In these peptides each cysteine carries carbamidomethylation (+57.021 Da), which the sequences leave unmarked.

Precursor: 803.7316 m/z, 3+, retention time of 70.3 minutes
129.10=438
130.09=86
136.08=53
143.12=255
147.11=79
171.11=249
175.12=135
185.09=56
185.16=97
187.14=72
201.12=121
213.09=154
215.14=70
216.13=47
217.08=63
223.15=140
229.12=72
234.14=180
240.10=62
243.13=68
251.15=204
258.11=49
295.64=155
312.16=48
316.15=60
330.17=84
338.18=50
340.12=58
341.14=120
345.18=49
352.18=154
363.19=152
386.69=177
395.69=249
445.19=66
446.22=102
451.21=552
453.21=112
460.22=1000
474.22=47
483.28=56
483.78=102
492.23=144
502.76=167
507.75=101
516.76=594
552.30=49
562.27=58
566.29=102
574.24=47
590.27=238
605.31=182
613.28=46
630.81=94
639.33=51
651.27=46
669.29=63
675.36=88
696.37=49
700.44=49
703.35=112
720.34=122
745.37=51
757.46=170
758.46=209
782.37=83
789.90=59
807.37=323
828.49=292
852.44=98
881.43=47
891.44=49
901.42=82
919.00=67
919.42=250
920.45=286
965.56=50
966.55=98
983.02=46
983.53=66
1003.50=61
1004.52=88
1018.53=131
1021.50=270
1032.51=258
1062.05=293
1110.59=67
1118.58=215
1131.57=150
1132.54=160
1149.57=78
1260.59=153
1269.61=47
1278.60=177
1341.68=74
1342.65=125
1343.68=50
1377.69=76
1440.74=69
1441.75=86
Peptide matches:
* HLSDHLSELVEQTLSDLEQ(deam)SK [99%]
Precursor error: +0.9 ppm | Cleavages seen: 19 of 20 | Protein match: U5 small nuclear ribonucleoprotein 200 kDa helicase (SNRNP200, O75643) | Organism: Homo sapiens | Measured neutral mass: 2408.173 Da | Order not fixed by the main ion series: H1-L2
Peak identities: 129.10 (y1-H2O+) | 130.09 (y1-NH3+) | 147.11 (y1+) | 187.14 (internal TL-CO) | 201.12 (internal LS) | 215.14 (internal TL) | 216.13 (y2-H2O+) | 217.08 (internal SE) | 223.15 (a2+) | 229.12 (internal VE) | 234.14 (y2+) | 240.10 (internal EQ-H2O) | 243.13 (internal EL) | 251.15 (b2+) | 258.11 (internal EQ) | 295.64 (b5++) | 312.16 (internal LSE-H2O) | 316.15 (internal LSD) | 330.17 (internal LSE) | 338.18 (b3+) | 340.12 (internal SDH) | 345.18 (y3-H2O+) | 352.18 (b6++) | 363.19 (y3+) | 386.69 (b7-H2O++) | 395.69 (b7++) | 445.19 (internal SDLE) | 451.21 (b8-H2O++) | 453.21 (b4+) | 460.22 (b8++) | 474.22 (y4-H2O+) | 492.23 (y4+) | 507.75 (b9-H2O++) | 516.76 (b9++) | 562.27 (a5+) | 566.29 (b10++) | 590.27 (b5+) | 605.31 (y5+) | 630.81 (b11++) | 703.35 (b6+) | 720.34 (y6+) | 745.37 (b13++) | 807.37 (y7+) | 901.42 (b8-H2O+) | 919.42 (b8+) | 920.45 (y8+) | 1021.50 (y9+) | 1032.51 (b9+) | 1131.57 (b10+) | 1132.54 (y10-NH3+) | 1260.59 (y11-H2O+) | 1278.60 (y11+)

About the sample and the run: The sample derives from Homo sapiens. Conditions of this sample: clinical group: histologically normal; time: fetal; material: heart; extract: basic reversed-phase peptide fractionation; method: basic reversed-phase fractionation, LTQ Orbitrap Elite; fraction: 06. Digestion was done with trypsin. Precursors were fragmented using HCD.